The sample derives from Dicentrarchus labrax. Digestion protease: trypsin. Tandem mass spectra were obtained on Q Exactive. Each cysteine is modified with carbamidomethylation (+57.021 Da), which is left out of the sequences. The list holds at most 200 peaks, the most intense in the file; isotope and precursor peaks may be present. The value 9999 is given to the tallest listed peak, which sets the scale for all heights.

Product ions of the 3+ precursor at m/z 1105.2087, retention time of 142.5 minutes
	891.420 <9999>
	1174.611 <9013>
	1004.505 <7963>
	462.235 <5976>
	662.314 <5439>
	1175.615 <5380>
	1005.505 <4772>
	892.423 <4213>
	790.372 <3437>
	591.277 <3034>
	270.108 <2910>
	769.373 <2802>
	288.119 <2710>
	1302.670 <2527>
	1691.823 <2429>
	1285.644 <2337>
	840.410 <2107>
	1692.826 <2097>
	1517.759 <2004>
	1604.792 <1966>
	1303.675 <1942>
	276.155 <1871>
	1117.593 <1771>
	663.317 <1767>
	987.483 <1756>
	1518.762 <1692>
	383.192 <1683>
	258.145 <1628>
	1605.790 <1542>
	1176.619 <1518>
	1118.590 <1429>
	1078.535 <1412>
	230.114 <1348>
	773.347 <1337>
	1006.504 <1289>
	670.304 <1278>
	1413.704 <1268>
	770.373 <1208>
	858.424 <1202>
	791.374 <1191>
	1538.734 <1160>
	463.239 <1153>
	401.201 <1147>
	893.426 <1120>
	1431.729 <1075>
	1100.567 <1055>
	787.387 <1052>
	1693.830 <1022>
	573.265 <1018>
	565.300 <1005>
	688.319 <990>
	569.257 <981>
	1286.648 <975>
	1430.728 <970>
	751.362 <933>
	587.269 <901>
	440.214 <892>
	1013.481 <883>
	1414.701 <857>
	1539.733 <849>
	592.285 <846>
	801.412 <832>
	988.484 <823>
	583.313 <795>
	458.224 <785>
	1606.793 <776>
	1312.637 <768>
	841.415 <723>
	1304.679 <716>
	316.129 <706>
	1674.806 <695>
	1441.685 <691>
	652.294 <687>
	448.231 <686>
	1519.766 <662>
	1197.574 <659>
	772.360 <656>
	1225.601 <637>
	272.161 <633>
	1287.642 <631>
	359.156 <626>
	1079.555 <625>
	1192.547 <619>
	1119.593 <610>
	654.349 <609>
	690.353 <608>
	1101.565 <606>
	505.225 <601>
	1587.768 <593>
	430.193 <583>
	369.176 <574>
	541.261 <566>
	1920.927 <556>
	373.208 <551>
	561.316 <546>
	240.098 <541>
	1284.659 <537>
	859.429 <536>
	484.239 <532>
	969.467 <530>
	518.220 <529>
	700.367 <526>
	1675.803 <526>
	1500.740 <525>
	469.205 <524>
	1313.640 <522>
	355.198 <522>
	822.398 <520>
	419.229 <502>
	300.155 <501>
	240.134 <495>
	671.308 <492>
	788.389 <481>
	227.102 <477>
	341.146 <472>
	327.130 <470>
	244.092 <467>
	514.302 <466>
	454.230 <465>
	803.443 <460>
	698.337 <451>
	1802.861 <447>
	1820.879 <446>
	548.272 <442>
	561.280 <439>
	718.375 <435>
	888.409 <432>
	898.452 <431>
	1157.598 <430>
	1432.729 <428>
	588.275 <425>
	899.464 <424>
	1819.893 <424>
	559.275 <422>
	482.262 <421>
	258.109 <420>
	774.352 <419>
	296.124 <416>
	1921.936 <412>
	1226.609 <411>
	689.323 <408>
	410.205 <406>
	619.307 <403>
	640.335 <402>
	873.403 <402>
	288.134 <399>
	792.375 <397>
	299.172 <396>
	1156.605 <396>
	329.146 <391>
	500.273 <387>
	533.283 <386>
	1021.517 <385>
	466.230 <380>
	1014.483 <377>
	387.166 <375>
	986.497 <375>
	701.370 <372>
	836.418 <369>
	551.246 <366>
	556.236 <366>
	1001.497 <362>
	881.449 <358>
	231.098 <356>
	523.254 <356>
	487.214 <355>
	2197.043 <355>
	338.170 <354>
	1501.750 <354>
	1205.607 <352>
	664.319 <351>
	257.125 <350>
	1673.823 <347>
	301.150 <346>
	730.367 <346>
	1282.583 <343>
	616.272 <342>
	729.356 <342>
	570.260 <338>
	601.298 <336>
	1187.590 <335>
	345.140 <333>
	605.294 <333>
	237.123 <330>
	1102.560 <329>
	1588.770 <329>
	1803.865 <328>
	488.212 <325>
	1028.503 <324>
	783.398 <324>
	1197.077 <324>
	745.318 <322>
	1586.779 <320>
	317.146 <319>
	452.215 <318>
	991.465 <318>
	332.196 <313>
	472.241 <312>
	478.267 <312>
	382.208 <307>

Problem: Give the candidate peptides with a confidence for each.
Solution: GETLGETVAFLSSTTQSSSQQGLLTQAEWEK
Conf.: 99%
Other candidates: -

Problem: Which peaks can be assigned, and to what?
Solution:
* 276.155 = y2
* 462.235 = y3
* 591.277 = y4
* 662.314 = y5
* 790.372 = y6
* 891.420 = y7
* 1004.505 = y8
* 1117.593 = y9
* 1174.611 = y10
* 1302.670 = y11
* 1430.728 = y12
* 1517.759 = y13
* 1604.792 = y14
* 1691.823 = y15
* 1819.893 = y16
* 1920.927 = y17
* 288.119 = b3
* 401.201 = b4
* 458.224 = b5
* 587.269 = b6
* 688.319 = b7
* 787.387 = b8
* 858.424 = b9
* 1205.607 = b12
* 2197.043 = b22
* 258.145 = y2-H2O
* 573.265 = y4-H2O
* 772.360 = y6-H2O
* 773.347 = y6-NH3
* 873.403 = y7-H2O
* 986.497 = y8-H2O
* 1156.605 = y10-H2O
* 1284.659 = y11-H2O
* 1285.644 = y11-NH3
* 1413.704 = y12-NH3
* 1500.740 = y13-NH3
* 1586.779 = y14-H2O
* 1587.768 = y14-NH3
* 1673.823 = y15-H2O
* 1674.806 = y15-NH3
* 1802.861 = y16-NH3
* 270.108 = b3-H2O
* 383.192 = b4-H2O
* 440.214 = b5-H2O
* 569.257 = b6-H2O
* 670.304 = b7-H2O
* 769.373 = b8-H2O
* 840.410 = b9-H2O
* 987.483 = b10-H2O
* 1100.567 = b11-H2O
* 1187.590 = b12-H2O
* 373.208 = a4
* 559.275 = a6
* 230.114 = int TQ
* 231.098 = int ET
* 257.125 = int QQ
* 272.161 = int TLG
* 288.134 = int EW-CO
* 299.172 = int QGL
* 300.155 = int LGE
* 301.150 = int TQA
* 316.129 = int EW
* 317.146 = int TQS
* 329.146 = int QAE
* 332.196 = int AFL
* 387.166 = int AEW
* 419.229 = int TVAF
* 430.193 = int TQAE
* 463.239 = y3 M+1
* 570.260 = b6-H2O M+1
* 588.275 = b6 M+1
* 592.285 = y4 M+1
* 663.317 = y5 M+1
* 664.319 = y5 M+2
* 671.308 = b7-H2O M+1
* 689.323 = b7 M+1
* 770.373 = b8-H2O M+1
* 774.352 = y6-NH3 M+1
* 788.389 = b8 M+1
* 791.374 = y6 M+1
* 792.375 = y6 M+2
* 841.415 = b9-H2O M+1
* 859.429 = b9 M+1
* 892.423 = y7 M+1
* 893.426 = y7 M+2
* 988.484 = b10-H2O M+1
* 1005.505 = y8 M+1
* 1006.504 = y8 M+2
* 1101.565 = b11-H2O M+1
* 1102.560 = b11-H2O M+2
* 1118.590 = y9 M+1
* 1119.593 = y9 M+2
* 1175.615 = y10 M+1
* 1176.619 = y10 M+2
* 1286.648 = y11-NH3 M+1
* 1287.642 = y11-NH3 M+2
* 1303.675 = y11 M+1
* 1304.679 = y11 M+2
* 1414.701 = y12-NH3 M+1
* 1431.729 = y12 M+1
* 1432.729 = y12 M+2
* 1501.750 = y13-NH3 M+1
* 1518.762 = y13 M+1
* 1519.766 = y13 M+2
* 1588.770 = y14-NH3 M+1
* 1605.790 = y14 M+1
* 1606.793 = y14 M+2
* 1675.803 = y15-NH3 M+1
* 1692.826 = y15 M+1
* 1693.830 = y15 M+2
* 1803.865 = y16-NH3 M+1
* 1921.936 = y17 M+1

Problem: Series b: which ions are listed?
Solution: b3, b4, b5, b6, b7, b8, b9, b12 and b22.

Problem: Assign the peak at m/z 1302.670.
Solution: m/z 1302.670 is due to y11, that is, the last 11 residues (QGLLTQAEWEK), charge 1+.